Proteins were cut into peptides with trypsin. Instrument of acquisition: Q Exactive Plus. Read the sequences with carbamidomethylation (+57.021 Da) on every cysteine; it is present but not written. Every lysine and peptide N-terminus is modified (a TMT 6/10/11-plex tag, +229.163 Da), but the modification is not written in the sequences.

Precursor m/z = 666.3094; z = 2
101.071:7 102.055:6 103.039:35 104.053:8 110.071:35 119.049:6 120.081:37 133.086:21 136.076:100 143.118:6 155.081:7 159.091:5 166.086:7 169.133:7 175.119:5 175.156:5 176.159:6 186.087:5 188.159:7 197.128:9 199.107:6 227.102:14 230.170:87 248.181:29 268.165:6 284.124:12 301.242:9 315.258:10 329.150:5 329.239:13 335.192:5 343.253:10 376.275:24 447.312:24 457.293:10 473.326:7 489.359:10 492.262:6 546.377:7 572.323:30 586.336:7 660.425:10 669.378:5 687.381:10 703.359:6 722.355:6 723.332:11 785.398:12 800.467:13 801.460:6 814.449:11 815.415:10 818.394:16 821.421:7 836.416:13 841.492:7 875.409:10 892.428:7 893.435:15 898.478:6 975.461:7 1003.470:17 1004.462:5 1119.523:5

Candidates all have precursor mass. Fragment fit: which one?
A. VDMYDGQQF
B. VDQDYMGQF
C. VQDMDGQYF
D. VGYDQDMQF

Choice C (VQDMDGQYF). b and y ions matched to peaks: 2 for A, 3 for B, 9 for C and 2 for D.

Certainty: high, 99%
Peak assignments:
166.086  y1
329.150  y2
329.239  b1
457.293  b2
572.323  b3
703.359  b4
818.394  b5
875.409  b6
1003.470  b7
301.242  a1
101.071  immonium Q
104.053  immonium M
120.081  immonium F
136.076  immonium Y
230.170  cleaved tag